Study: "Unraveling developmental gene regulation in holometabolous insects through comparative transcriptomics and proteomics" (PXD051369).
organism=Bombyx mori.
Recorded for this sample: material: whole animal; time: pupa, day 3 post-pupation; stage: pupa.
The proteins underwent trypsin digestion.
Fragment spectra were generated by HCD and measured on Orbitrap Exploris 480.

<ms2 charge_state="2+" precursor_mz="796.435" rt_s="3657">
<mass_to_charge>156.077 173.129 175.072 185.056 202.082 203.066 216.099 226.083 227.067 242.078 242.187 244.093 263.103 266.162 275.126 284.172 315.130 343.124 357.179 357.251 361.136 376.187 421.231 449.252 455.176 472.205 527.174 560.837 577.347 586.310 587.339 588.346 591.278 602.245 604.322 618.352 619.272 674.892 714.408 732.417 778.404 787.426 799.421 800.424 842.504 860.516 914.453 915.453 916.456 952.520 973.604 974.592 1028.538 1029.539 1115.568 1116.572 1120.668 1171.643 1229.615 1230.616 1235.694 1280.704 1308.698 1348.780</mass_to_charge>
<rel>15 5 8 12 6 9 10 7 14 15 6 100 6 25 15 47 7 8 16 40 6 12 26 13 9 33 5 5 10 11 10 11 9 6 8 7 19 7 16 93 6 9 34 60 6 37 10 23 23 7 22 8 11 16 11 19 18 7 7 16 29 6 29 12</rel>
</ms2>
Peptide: DQLDFLKPTIHHK 0.99
Mods: none | Elemental formula: C73H114N20O20 | Explained intensity: 62% | Bond coverage: 8 of 12 | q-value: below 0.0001 | Order taken from the database: D1-Q2, P8-I10, H12-K13
What each peak is: 284.172: y2+ +HK, 421.231: y3+ +H, 732.417: y6+ +PTI, 860.516: y7+ +K, 973.604: y8+ +L, 1120.668: y9+ +F, 560.837: y9++, 1235.694: y10+ +D, 618.352: y10++, 1348.780: y11+ +L, 674.892: y11++, 244.093: b2+ +DQ, 357.179: b3+ +L, 472.205: b4+ +D, 619.272: b5+ +F, 1171.643: b10+, 1308.698: b11+ +H, 266.162: y2-H2O+, 714.408: y6-H2O+, 842.504: y7-H2O+, 226.083: b2-H2O+, 227.067: b2-NH3+, 455.176: b4-NH3+, 602.245: b5-NH3+, 216.099: a2+, 591.278: a5+, 1280.704: a11+, 787.426: prec-H2O++, 242.187: int(LK), 263.103: int(DF), 275.126: int(HH), 376.187: int(LDF), 449.252: int(PTIH), 586.310: int(PTIHH)